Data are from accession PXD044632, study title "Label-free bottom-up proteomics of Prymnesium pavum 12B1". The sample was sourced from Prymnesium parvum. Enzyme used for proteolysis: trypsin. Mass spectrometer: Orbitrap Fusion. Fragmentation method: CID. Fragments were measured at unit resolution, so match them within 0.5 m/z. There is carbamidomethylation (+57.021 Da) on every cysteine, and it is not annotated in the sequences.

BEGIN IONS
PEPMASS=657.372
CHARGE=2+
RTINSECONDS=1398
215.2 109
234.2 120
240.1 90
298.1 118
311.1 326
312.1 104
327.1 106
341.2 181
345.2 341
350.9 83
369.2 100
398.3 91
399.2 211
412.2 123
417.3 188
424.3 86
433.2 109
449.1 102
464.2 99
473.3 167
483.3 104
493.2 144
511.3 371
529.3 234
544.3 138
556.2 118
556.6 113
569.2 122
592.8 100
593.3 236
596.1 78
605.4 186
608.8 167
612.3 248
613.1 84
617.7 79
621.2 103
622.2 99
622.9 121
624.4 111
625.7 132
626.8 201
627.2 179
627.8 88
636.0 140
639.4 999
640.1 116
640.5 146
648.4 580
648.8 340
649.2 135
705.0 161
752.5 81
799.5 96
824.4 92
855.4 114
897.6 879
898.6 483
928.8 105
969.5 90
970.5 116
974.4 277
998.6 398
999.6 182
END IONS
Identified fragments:
897.6,y9
648.4,parent-H2O^2+
898.6,y9 isotope
998.6,y10
345.2,y3
399.2,b4-H2O
417.3,b4
999.6,y10 isotope
473.3,y4
298.1,b3-H2O
556.6,y11^2+
824.4,b9-NH3
969.5,b10
Peptide matches:
1. TTITPGNGVKPTK - 0.90
Formula: C57H100N16O19
Calculated monoisotopic mass: 1312.7351 Da
Share of listed intensity explained: 32%
Backbone bonds with an ion: 5 of 12
Species: Prymnesium parvum
Observed mass: 1312.729 Da
Stretches of unproven order: P5-V9, P11-K13